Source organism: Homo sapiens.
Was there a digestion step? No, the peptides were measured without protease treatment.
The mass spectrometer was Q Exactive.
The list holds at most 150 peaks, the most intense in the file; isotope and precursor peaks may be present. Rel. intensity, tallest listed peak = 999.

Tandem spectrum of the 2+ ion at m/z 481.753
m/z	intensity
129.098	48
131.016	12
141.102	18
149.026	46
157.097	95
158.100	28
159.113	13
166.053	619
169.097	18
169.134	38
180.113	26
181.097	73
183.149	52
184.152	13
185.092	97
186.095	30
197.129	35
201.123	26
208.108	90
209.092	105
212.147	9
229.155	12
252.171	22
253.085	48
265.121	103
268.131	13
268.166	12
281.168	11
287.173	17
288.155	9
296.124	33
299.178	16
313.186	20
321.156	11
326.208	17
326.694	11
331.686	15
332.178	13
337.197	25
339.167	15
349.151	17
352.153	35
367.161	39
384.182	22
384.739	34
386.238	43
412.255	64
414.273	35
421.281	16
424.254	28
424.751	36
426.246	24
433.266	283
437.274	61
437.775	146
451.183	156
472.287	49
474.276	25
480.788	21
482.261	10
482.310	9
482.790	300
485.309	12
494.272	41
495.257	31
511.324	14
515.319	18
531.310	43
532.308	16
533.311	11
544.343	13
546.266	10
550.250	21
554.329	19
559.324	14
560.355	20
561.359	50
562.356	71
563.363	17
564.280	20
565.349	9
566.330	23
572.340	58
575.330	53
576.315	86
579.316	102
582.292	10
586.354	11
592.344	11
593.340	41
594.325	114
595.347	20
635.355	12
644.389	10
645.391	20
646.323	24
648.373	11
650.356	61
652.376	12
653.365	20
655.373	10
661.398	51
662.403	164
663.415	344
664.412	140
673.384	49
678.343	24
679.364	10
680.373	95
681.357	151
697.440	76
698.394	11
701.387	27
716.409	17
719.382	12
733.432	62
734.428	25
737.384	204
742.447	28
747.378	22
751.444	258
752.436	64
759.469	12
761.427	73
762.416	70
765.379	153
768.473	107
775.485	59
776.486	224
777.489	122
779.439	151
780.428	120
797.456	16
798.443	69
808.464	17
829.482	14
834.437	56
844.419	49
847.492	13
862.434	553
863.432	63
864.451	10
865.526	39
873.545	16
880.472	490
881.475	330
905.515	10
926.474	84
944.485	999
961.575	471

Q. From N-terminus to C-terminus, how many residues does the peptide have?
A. 9 residues in total.

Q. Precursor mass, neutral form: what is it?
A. Evaluating 2 × (m/z − 1.00728) gives 961.491 Da.

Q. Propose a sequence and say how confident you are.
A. QPSAKVSVM[Oxidation]
Certainty: secure

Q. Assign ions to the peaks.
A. 166.053 is y1 | 265.121 is y2 | 352.153 is y3 | 579.316 is y5 | 650.356 is y6 | 737.384 is y7 | 834.437 is y8 | 797.456 is b8 | 201.123 is y2-64 | 288.155 is y3-64 | 515.319 is y5-64 | 586.354 is y6-64 | 673.384 is y7-64 | 208.108 is b2-18 | 209.092 is b2-17 | 296.124 is b3-17 | 367.161 is b4-17 | 494.272 is b5-18 | 495.257 is b5-17 | 593.340 is b6-18 | 594.325 is b6-17 | 680.373 is b7-18 | 681.357 is b7-17 | 779.439 is b8-18 | 780.428 is b8-17 | 287.173 is int SAK | 386.238 is int SAKV | 414.273 is int KVSV

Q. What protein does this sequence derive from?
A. CDK5 regulatory subunit-associated protein 2 (CDK5RAP2, Q96SN8), residues 1087 to 1095.

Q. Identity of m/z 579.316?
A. What appears at m/z 579.316 is y5, namely the last 5 residues (KVSVM), charge 1+.

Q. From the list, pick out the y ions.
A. y1, y2, y3, y5, y6, y7 and y8.

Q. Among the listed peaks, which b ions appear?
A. b8.